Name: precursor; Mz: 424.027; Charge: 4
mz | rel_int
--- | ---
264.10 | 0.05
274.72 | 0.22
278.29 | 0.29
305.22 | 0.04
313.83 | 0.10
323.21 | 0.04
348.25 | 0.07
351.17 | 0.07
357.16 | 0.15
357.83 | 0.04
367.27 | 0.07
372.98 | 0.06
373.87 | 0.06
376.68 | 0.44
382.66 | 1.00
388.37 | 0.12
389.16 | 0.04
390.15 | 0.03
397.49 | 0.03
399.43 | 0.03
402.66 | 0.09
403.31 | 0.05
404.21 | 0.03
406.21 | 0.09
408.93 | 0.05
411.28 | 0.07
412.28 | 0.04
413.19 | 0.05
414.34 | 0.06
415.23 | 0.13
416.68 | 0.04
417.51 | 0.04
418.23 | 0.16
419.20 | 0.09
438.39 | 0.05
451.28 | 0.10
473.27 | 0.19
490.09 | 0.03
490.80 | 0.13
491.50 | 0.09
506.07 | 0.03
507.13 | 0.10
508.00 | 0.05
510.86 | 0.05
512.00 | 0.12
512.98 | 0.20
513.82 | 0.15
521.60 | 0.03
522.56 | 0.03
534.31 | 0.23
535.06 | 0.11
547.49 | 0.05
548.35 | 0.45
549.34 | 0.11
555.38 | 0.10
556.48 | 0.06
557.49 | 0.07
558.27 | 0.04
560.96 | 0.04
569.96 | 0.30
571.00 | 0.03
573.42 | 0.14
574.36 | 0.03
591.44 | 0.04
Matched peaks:
451.28,y1
548.35,y2
534.31,y4^2
569.96,y5^2
418.23,b1
555.38,b2
278.29,b2^2
313.83,b3^2
357.16,b4^2
573.42,b5^2
382.66,b5^3
549.34,y2 M+1
Sequence: (tmtpro)-LHASK(tmtpro)PK(tmtpro) (prob. 0.99)
Molecular formula: C59[13C]21H136N14[15N]6O18
Calculated mass: 1692.0868 Da
Share of listed intensity explained: 44%
Source protein: E3 ubiquitin-protein ligase UBR4 (UBR4, Q5T4S7)
Residues: 2632-2638
Organism: Homo sapiens
Order taken from the database: none

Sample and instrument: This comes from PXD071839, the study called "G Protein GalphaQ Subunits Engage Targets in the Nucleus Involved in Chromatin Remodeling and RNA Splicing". The sample originates from Homo sapiens. Experimental condition: strain: HEK293A; material: cells; extract: streptavidin pulldown of biotinylated proteins; multiplexed conditions: Galphaq(Q209L)-TurboID, Galphaq(wild type)-TurboID, TurboID-CaaX control. Proteolytic enzyme: trypsin. Spectra were acquired by CID fragmentation; the instrument was Orbitrap Fusion. Fragment masses are of low resolution, good to about 0.5 m/z.